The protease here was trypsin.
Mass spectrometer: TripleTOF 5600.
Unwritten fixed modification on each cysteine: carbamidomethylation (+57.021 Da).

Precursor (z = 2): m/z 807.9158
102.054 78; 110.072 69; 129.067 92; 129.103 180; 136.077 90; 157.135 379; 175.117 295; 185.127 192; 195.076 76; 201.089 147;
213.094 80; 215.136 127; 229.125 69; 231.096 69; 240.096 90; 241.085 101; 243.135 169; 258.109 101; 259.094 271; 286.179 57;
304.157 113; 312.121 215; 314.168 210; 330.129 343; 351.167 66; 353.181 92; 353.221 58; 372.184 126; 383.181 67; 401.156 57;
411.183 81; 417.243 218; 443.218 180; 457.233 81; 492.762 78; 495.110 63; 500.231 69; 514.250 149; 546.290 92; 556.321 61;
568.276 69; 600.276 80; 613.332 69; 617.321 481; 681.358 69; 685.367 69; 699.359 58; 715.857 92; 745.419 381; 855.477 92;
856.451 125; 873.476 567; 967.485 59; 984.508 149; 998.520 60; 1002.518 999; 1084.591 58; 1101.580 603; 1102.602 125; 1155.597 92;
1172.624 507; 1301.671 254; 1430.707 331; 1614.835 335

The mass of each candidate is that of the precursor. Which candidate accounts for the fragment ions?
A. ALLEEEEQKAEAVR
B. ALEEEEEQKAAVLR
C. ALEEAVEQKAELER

C, i.e. ALEEAVEQKAELER. Ion types: b and y; matched: 4 for A, 8 for B and 18 for C.

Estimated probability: 99%
Annotated peaks:
| m/z | ion |
|---|---|
| 1002.518 | y8 |
| 1101.580 | y9 |
| 873.476 | y7 |
| 1172.624 | y10 |
| 617.321 | y5 |
| 745.419 | y6 |
| 157.135 | a2 |
| 330.129 | internal EEA |
| 1614.835 | p |
| 1430.707 | y12 |
| 175.117 | y1 |
| 259.094 | internal EE |
| 1301.671 | y11 |
| 417.243 | y3 |
| 312.121 | internal EEA-H2O |
| 314.168 | b3 |
| 185.127 | b2 |
| 443.218 | b4 |
| 243.135 | internal LE |
| 514.250 | b5 |
| 984.508 | y8-H2O |
| 215.136 | internal LE-CO |
| 856.451 | y7-NH3 |
| 304.157 | y2 |
| 258.109 | internal EQ |
| 546.290 | y4 |
| 715.857 | y12^2+ |
| 855.477 | y7-H2O |
| 1155.597 | y10-NH3 |
| 240.096 | internal EQ-H2O |
| 102.054 | immonium E |
| 492.762 | y8-H2O^2+ |
| 231.096 | internal EE-CO |
| 998.520 | b9 |
| 286.179 | a3 |